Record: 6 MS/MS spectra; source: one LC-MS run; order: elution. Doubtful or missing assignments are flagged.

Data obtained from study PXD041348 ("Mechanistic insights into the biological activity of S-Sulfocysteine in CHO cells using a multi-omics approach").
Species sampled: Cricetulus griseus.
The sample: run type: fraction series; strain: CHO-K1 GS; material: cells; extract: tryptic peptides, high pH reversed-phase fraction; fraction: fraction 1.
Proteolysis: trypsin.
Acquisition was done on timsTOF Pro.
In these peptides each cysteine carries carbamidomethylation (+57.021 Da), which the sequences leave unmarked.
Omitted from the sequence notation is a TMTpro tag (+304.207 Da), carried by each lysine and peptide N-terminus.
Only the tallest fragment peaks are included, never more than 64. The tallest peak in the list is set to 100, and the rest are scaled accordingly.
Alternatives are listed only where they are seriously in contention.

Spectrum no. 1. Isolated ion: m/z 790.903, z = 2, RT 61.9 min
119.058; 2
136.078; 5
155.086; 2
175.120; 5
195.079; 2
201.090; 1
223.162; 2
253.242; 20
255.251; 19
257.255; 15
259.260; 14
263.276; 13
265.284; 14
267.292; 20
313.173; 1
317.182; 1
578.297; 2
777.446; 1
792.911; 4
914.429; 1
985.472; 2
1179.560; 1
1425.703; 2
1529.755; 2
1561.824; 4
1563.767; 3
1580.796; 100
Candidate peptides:
1. YQANGPEDLNR [high, 90%]
Theoretical neutral mass: 1579.7915 Da
Cleavages seen: 4 of 10
Measured neutral mass: 1579.791 Da
Residues the ladder does not order: Y1-Q2, N4-D8, L9-N10
Fragment ions: 136.078: imm. Y, 175.120: y1, 914.429: y8, 985.472: y9, 1179.560: b8, 1580.796: precursor

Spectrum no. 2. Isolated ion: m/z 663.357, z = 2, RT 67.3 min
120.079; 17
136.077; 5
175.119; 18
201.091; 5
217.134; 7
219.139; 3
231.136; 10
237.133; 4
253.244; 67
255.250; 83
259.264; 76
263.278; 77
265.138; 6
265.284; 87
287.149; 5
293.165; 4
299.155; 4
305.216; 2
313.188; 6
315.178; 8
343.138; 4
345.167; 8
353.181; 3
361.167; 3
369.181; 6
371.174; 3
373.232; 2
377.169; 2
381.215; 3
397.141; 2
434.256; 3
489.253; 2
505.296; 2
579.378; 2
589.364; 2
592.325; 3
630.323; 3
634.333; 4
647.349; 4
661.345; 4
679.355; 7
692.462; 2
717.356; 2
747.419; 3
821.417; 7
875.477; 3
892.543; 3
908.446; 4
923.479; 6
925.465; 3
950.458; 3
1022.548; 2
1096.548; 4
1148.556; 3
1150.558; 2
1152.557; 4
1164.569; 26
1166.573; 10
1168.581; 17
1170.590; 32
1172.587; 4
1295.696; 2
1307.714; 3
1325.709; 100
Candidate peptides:
1. AESSPFVER [high, 90%]
Theoretical neutral mass: 1324.6948 Da
Cleavages seen: 7 of 8
Measured neutral mass: 1324.699 Da
Residues the ladder does not order: P5-F6
Fragment ions: 120.079: imm. F, 175.119: y1, 305.216: tag ion, 315.178: y5-H2O++, 505.296: b2, 592.325: b3, 630.323: y5-NH3, 647.349: y5, 661.345: b4-H2O, 679.355: b4, 717.356: y6-NH3, 821.417: y7, 923.479: b6, 950.458: y8, 1022.548: b7, 1325.709: precursor

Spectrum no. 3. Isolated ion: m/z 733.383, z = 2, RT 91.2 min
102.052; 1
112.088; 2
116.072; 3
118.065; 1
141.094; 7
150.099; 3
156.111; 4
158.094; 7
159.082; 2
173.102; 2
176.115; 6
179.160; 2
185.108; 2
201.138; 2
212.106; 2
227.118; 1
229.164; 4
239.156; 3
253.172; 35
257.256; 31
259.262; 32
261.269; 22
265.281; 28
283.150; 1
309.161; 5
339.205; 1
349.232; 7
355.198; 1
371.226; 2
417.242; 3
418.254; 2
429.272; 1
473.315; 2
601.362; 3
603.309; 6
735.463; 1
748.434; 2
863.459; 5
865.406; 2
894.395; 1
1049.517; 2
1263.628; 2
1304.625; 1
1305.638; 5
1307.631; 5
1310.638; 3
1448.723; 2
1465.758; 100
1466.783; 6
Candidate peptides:
1. PAQFDADELR [low, 55%]
Measured neutral mass: 1464.751 Da
Fragment ions: 112.088: imm. R-NH3, 158.094: y1-NH3, 417.242: y3, 601.362: b3, 603.309: y5, 748.434: b4, 863.459: b5, 865.406: y7, 1049.517: b7, 1465.758: precursor

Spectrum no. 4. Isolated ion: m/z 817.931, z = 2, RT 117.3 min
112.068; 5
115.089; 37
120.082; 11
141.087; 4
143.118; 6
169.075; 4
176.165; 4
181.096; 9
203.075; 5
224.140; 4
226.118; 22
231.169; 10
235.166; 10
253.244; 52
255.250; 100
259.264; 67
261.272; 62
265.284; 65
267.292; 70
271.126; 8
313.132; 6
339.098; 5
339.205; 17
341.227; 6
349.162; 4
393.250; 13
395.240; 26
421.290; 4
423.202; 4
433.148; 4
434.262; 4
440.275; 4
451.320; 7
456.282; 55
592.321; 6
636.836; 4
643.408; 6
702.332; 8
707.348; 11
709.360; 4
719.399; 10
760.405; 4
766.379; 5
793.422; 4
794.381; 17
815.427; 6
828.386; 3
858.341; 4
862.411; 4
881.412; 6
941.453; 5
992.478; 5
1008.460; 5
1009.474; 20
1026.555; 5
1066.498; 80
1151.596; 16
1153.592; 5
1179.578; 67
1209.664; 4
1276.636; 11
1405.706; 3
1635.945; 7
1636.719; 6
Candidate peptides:
1. EGTDSSQGIPQLV [very high, 99%]
Theoretical neutral mass: 1633.8484 Da
Cleavages seen: 10 of 12
Measured neutral mass: 1633.847 Da
Residues the ladder does not order: G2-T3, L12-V13
Fragment ions: 231.169: y2, 434.262: b1, 456.282: y4, 592.321: b3, 707.348: b4, 794.381: b5, 881.412: b6, 1009.474: b7, 1066.498: b8, 1179.578: b9, 1276.636: b10

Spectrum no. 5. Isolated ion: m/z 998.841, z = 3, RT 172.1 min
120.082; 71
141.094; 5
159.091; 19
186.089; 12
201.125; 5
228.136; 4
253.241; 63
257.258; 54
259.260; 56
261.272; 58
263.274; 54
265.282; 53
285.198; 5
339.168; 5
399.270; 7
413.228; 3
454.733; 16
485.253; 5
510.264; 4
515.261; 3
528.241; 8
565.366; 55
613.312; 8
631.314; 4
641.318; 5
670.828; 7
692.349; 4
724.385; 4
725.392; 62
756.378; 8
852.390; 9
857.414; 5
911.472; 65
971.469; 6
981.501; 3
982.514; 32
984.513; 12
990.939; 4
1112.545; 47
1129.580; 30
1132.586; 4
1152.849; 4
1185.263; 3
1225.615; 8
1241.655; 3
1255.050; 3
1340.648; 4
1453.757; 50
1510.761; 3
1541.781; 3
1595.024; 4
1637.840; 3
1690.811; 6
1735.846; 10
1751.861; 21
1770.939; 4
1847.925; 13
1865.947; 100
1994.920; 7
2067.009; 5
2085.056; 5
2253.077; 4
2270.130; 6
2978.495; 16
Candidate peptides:
1. NTGDCFILDLGQNIFAWCGGK [very high, 99%]
Theoretical neutral mass: 2993.5025 Da
Cleavages seen: 12 of 20
Measured neutral mass: 2993.501 Da
Residues the ladder does not order: N1-D4, F6-I7, Q12-I14, G19-K21
Fragment ions: 120.082: imm. F, 159.091: imm. W, 186.089: int(GQ), 228.136: int(NI), 565.366: y3, 613.312: y8-NH3++, 692.349: b4, 725.392: y4, 852.390: b5, 911.472: y5, 982.514: y6, 1112.545: b7, 1129.580: y7, 1225.615: b8, 1340.648: b9, 1453.757: b10, 1510.761: b11, 1541.781: y11, 1637.840: y12-NH3, 1735.846: b13-NH3, 1751.861: y13-H2O, 1847.925: b14-H2O, 1865.947: b14, 2067.009: b16-NH3, 2253.077: b17-NH3, 2270.130: b17

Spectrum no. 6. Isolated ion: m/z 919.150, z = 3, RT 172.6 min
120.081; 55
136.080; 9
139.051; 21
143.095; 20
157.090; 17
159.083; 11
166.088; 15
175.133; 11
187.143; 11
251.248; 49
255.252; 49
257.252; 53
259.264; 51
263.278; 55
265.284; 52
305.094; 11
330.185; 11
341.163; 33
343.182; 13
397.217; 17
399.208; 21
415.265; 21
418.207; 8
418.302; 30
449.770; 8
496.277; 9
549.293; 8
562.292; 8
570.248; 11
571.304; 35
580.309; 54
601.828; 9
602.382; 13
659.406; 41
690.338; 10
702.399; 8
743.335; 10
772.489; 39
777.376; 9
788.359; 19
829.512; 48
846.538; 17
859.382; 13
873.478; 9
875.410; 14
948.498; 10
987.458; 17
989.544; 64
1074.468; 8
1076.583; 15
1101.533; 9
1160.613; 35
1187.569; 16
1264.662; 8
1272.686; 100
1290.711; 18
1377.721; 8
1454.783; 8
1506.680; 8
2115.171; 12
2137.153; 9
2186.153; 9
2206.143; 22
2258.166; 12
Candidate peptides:
1. LPSGLGCSTILSPEGSAQFAAQIF [high, 90%]
Theoretical neutral mass: 2754.4223 Da
Cleavages seen: 10 of 23
Measured neutral mass: 2754.428 Da
Residues the ladder does not order: P2-S3, T9-I10, L11-F19, A20-I23
Fragment ions: 120.081: imm. F, 166.088: y1, 305.094: int(GCS), 418.207: int(AQFA), 418.302: b1, 549.293: y5, 602.382: b3, 659.406: b4, 772.489: b5, 829.512: b6, 989.544: b7, 1076.583: b8, 1272.686: b10-H2O, 1290.711: b10